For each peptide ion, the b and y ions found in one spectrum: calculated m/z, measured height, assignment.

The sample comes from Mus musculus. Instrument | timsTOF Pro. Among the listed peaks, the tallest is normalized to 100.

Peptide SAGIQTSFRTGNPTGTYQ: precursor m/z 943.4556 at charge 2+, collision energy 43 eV
mass = 411.187, height = 100, ion = y3
mass = 792.389, height = 65, ion = b8
mass = 310.140, height = 57, ion = y2
mass = 666.309, height = 56, ion = y6
mass = 558.288, height = 48, ion = b6
mass = 780.352, height = 42, ion = y7
mass = 948.490, height = 34, ion = b9
mass = 1094.522, height = 31, ion = y10
mass = 938.421, height = 30, ion = y9
mass = 468.209, height = 23, ion = y4
mass = 457.241, height = 22, ion = b5
mass = 645.320, height = 20, ion = b7

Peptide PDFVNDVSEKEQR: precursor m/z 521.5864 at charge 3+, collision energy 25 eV
mass = 602.302, height = 100, ion = y10(2+)
mass = 388.698, height = 69, ion = y6(2+)
mass = 675.836, height = 67, ion = y11(2+)
mass = 733.350, height = 66, ion = y12(2+)
mass = 459.224, height = 64, ion = b4
mass = 689.358, height = 58, ion = y5
mass = 432.220, height = 51, ion = y3
mass = 438.233, height = 46, ion = y7(2+)
mass = 776.390, height = 45, ion = y6
mass = 552.768, height = 41, ion = y9(2+)
mass = 360.155, height = 41, ion = b3
mass = 694.820, height = 40, ion = b12(2+)
mass = 875.458, height = 33, ion = y7
mass = 688.294, height = 27, ion = b6
mass = 1104.528, height = 26, ion = y9
mass = 560.315, height = 25, ion = y4
mass = 787.362, height = 24, ion = b7
mass = 990.485, height = 16, ion = y8

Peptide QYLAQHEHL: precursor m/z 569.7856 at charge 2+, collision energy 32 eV
mass = 847.442, height = 100, ion = y7
mass = 535.262, height = 97, ion = y4
mass = 663.321, height = 79, ion = y5
mass = 398.203, height = 66, ion = y3
mass = 734.358, height = 66, ion = y6
mass = 741.368, height = 39, ion = b6
mass = 1007.469, height = 39, ion = b8
mass = 1010.505, height = 20, ion = y8

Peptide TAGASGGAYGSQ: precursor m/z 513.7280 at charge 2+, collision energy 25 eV
mass = 880.380, height = 100, ion = b11
mass = 573.263, height = 67, ion = b8
mass = 726.305, height = 65, ion = y8
mass = 388.183, height = 60, ion = b5
mass = 454.193, height = 57, ion = y4
mass = 582.252, height = 54, ion = y6
mass = 502.226, height = 49, ion = b7
mass = 301.151, height = 45, ion = b4
mass = 925.401, height = 45, ion = y11
mass = 445.204, height = 41, ion = b6
mass = 854.364, height = 30, ion = y10
mass = 639.273, height = 29, ion = y7
mass = 797.342, height = 19, ion = y9
mass = 793.348, height = 18, ion = b10
mass = 736.326, height = 17, ion = b9

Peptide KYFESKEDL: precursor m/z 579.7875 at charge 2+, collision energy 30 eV
mass = 720.341, height = 100, ion = y6
mass = 591.298, height = 70, ion = y5
mass = 1030.473, height = 50, ion = y8
mass = 655.309, height = 48, ion = b5
mass = 867.409, height = 47, ion = y7
mass = 912.446, height = 47, ion = b7
mass = 1027.473, height = 42, ion = b8
mass = 783.404, height = 41, ion = b6
mass = 439.234, height = 37, ion = b3
mass = 568.277, height = 37, ion = b4
mass = 504.266, height = 17, ion = y4

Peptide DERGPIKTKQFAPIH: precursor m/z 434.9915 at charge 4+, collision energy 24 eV
mass = 471.264, height = 100, ion = y8(2+)
mass = 686.373, height = 96, ion = b12(2+)
mass = 584.319, height = 87, ion = y5
mass = 535.311, height = 85, ion = y9(2+)
mass = 458.199, height = 84, ion = b4
mass = 796.431, height = 72, ion = b7
mass = 513.291, height = 65, ion = b9(2+)
mass = 577.320, height = 65, ion = b10(2+)
mass = 555.252, height = 58, ion = b5
mass = 366.214, height = 57, ion = y3
mass = 712.378, height = 51, ion = y6
mass = 668.336, height = 38, ion = b6
mass = 897.479, height = 34, ion = b8
mass = 437.251, height = 13, ion = y4
mass = 650.854, height = 13, ion = b11(2+)